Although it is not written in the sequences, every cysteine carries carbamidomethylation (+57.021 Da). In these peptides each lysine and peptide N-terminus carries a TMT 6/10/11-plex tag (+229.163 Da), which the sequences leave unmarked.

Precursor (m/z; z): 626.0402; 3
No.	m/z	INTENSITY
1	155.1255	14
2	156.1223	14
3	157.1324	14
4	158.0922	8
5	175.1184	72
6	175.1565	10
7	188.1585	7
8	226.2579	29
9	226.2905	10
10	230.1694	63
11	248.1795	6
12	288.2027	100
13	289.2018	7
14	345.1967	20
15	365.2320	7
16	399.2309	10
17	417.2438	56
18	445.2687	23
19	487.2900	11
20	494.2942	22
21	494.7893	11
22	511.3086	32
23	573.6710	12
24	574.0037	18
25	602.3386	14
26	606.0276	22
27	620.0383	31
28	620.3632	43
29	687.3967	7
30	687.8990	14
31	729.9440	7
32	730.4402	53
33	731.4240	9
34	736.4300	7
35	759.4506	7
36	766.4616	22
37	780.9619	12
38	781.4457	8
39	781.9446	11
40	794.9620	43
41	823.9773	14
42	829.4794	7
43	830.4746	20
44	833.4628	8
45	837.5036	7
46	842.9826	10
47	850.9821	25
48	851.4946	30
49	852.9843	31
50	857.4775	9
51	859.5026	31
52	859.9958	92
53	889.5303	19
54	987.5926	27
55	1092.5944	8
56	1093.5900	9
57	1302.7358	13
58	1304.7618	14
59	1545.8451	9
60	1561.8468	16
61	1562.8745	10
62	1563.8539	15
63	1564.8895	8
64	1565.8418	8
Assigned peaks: [(175.1184, "y1"), (288.2027, "y2"), (417.2438, "y3"), (889.5303, "y5"), (445.2687, "y5^2+"), (766.4616, "y9^2+"), (511.3086, "y9^3+"), (345.1967, "b1"), (987.5926, "b5"), (494.2942, "b5^2+"), (730.4402, "b7^2+"), (794.9620, "b8^2+"), (851.4946, "b9^2+"), (158.0922, "y1-17"), (399.2309, "y3-18"), (842.9826, "b9-17^2+"), (620.0383, "parent-18^3+"), (620.3632, "parent-17^3+"), (230.1694, "cleaved tag")]
Possible identities:
  DGKLDKDEIR, 0.98
PTMs: only the fixed ones; Calculated mass: 1875.1034 Da; Explained intensity: 52%; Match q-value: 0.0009; Protein match: Reticulocalbin-1 (RCN1, Q15293); Organism: Homo sapiens; Measured neutral mass: 1875.099 Da; Order taken from the database: G2-D5, K6-D7

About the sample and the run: Sample from Homo sapiens. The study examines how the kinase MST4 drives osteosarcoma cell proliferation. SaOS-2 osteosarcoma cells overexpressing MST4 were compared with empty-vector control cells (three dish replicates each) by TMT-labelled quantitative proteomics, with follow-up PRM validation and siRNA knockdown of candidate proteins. Experimental condition: strain: SaOS-2; material: osteosarcoma cells; tmt mix: MST4 overexpression and empty vector control, three replicates each. The protease here was trypsin. The instrument in this experiment was Orbitrap Fusion; ions were fragmented by HCD.